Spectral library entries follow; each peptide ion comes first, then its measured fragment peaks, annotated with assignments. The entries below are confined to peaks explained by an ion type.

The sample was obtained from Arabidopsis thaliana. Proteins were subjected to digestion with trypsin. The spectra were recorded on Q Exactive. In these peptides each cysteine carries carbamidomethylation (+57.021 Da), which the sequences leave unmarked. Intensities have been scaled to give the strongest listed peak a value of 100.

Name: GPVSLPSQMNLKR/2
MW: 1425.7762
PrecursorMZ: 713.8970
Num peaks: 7
487.2667 7 y(8)^2
661.3868 2 y(5)
876.4706 4 y(7)
973.5264 100 y(8)
1086.6036 7 y(9)
1173.6459 25 y(10)
1272.6914 6 y(11)
Reliability: 99%

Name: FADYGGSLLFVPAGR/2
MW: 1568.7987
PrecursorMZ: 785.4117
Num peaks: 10
334.1364 25 b(3)
499.3034 21 y(5)
646.3747 43 y(6)
759.4590 45 y(7)
872.5371 23 y(8)
959.5697 30 y(9)
1016.5924 37 y(10)
1073.6152 100 y(11)
1236.6770 43 y(12)
1351.6968 44 y(13)
Reliability: 99%

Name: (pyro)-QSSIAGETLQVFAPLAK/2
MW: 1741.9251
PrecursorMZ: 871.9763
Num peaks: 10
399.1804 55 b(4)
428.2871 100 y(4)
470.2227 45 b(5)
499.3197 40 y(5)
527.2477 14 b(6)
646.3936 28 y(6)
739.3289 20 b(8)-18
745.4601 23 y(7)
1087.6416 63 y(10)
1273.7173 83 y(12)
Reliability: 99%

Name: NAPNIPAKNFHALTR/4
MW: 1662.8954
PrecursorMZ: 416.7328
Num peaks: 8
385.5564 23 y(10)^3
460.2910 23 y(4)
529.3040 13 y(9)^2
577.8239 100 y(10)^2
597.3503 8 y(5)
634.3722 6 y(11)^2
744.4259 8 y(6)
858.4605 27 y(7)
Reliability: 99%